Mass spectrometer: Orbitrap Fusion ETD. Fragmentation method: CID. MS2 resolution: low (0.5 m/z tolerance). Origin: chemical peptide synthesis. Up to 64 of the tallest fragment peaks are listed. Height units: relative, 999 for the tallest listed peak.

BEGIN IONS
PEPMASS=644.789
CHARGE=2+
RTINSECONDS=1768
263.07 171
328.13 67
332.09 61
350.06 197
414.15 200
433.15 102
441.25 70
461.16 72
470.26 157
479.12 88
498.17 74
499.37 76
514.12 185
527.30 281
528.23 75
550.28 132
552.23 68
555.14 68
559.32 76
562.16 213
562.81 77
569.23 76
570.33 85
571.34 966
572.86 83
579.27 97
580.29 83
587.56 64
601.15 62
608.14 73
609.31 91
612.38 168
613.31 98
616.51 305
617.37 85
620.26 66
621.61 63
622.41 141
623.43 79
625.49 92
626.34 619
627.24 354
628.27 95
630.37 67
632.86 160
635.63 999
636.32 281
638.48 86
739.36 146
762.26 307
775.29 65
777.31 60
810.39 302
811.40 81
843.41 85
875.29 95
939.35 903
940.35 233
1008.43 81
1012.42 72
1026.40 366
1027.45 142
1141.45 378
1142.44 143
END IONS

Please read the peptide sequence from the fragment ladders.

Since the precursor at m/z 644.789 has charge 2+, its neutral mass is 1287.563 Da.

y ions in order from the C-terminus, measured from water plus a proton (19.018):
y2 263.07: +244.05 = possibly D + E, or F + P, or L/I + M, or M(+15.99) + P (order not shown)
y3 350.06: +86.99 = S
y4 479.12: +129.06 = E
y5 550.28: +71.16 = A
y7 762.26: +211.98 = possibly D + P, or L/I + V (order not shown)
y8 875.29: +113.03 = L/I
y9 1012.42: +137.13 = H
From the last y ion up to MH+: 276.15 = possibly E + F, or E + M(+15.99), or L/I + Y (order not shown)

The b ions, taken from the N-terminus, build up from a proton (1.007):
b 414.15: +413.14 = an open gap
b 527.30: +113.15 = L/I
b 739.36: +212.06 = possibly D + P, or L/I + V (order not shown)
b 810.39: +71.03 = A
b 939.35: +128.96 = E
b 1026.40: +87.05 = S
b 1141.45: +115.05 = D
Last b -> MH+ - H2O (whole peptide): 129.11 = E

These steps get as far as <276.15>HL<212.06>AESDE, leaving the gaps open. L = Leu or Ile.

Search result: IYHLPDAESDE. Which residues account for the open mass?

IY weighs 276.147, for the gap of 276.15.
PD weighs 212.080, for the gap of 212.06.
Total: 1287.562 Da calculated, 1287.563 Da from the precursor.

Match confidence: 99%
Ions assigned: {"y2": 263.07, "y3": 350.06, "y4": 479.12, "y5": 550.28, "y7": 762.26, "y8": 875.29, "y9": 1012.42, "b3": 414.15, "b4": 527.30, "b6": 739.36, "b7": 810.39, "b8": 939.35, "b8^2": 470.26, "b9": 1026.40, "b10": 1141.45, "b10^2": 571.34, "y3-18": 332.09, "y4-18": 461.16, "b9-18": 1008.43, "a4": 499.37, "precursor-18^2": 635.63, "b4 M+1": 528.23, "b7 M+1": 811.40, "b8 M+1": 940.35, "b9 M+1": 1027.45, "b10 M+1": 1142.44}